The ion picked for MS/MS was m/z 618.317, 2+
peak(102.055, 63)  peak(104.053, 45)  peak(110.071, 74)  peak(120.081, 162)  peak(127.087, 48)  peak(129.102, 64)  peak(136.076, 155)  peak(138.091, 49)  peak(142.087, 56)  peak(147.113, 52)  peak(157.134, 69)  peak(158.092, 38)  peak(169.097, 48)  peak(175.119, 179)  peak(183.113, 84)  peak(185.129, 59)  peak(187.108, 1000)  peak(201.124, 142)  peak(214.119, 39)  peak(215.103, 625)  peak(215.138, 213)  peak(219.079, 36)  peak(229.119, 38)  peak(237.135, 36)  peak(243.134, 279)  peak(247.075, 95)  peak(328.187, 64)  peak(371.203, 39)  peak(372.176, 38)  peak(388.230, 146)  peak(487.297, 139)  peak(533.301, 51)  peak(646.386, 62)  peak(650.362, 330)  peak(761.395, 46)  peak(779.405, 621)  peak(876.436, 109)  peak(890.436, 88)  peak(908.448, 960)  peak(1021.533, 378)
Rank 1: DVIEEYVNVR
Probability: 99%
Modifications: none | Theoretical neutral mass: 1234.6194 Da | Explained intensity: 80% | Cleavages seen: 7 of 9 | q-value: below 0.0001 | Order not fixed by the main ion series: D1-V2, N8-V9
Explained peaks:
| m/z | ion |
|---|---|
| 102.06 | E immonium |
| 136.08 | Y immonium |
| 158.09 | y1-NH3 |
| 175.12 | y1 |
| 187.11 | a2 |
| 214.12 | internal-VN |
| 215.10 | b2 |
| 215.14 | internal-IE-CO |
| 243.13 | internal-IE |
| 328.19 | b3 |
| 371.20 | y3-NH3 |
| 372.18 | internal-IEE |
| 388.23 | y3 |
| 487.30 | y4 |
| 650.36 | y5 |
| 761.40 | y6-H2O |
| 779.41 | y6 |
| 890.44 | y7-H2O |
| 908.45 | y7 |
| 1021.53 | y8 |

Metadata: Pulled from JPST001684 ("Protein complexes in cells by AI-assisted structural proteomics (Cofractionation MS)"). The material is from Bacillus subtilis subsp. subtilis str. 168. The sample: strain: 168. Proteins were cut into peptides with trypsin. The spectra were recorded on Q Exactive.